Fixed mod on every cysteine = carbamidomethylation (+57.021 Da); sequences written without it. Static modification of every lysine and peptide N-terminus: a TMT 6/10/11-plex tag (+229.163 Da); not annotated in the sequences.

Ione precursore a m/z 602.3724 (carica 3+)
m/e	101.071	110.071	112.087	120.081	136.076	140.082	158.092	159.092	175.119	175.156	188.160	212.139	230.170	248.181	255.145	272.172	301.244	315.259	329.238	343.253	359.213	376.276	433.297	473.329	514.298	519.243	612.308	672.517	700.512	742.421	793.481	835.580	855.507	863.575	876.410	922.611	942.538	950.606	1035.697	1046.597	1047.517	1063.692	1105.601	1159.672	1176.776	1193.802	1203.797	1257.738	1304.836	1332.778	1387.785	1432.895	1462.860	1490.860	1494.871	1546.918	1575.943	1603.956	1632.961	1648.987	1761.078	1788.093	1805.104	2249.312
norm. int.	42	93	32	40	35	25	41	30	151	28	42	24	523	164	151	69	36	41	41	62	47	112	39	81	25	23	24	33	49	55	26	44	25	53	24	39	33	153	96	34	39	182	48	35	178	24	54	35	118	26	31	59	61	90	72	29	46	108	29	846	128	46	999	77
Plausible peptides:
1. LKYSILQQTPR (prob. 0.99)
Mods: only the fixed ones
Elemental formula: C77[13C]8H143N19[15N]2O21
Error: -1.3 ppm
Cleavages seen: 10 of 10
Species: Homo sapiens
Marked peaks: 175.119 (y1 +R), 272.172 (y2 +P), 742.421 (y6), 855.507 (y7 +I), 942.538 (y8 +S), 1105.601 (y9 +Y), 1462.860 (y10 +K), 343.253 (b1 +L), 700.512 (b2 +K), 863.575 (b3 +Y), 950.606 (b4 +S), 1063.692 (b5 +I), 1176.776 (b6 +L), 1304.836 (b7 +Q), 1432.895 (b8 +Q), 158.092 (y1-NH3), 255.145 (y2-NH3), 612.308 (y5-NH3), 315.259 (a1), 672.517 (a2), 835.580 (a3), 922.611 (a4), 1035.697 (a5), 1805.104 (precursor), 101.071 (Imm-Q), 112.087 (Imm-R-NH3), 136.076 (Imm-Y), 230.170 (intact tag)

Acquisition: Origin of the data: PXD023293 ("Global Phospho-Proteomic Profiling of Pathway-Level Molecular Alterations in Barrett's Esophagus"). The sample was prepared from Homo sapiens. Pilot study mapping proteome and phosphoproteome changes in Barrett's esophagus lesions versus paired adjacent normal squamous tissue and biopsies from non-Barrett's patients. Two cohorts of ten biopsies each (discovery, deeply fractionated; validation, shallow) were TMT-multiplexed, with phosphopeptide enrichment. The sample: material: esophageal biopsy; multiplexed: Barrett's esophagus, paired adjacent normal and non-Barrett's control biopsies. Enzyme used for proteolysis: trypsin. The data come from Q Exactive HF-X. Processing: isotope clusters collapsed and converted to charge 1; other peaks left as measured.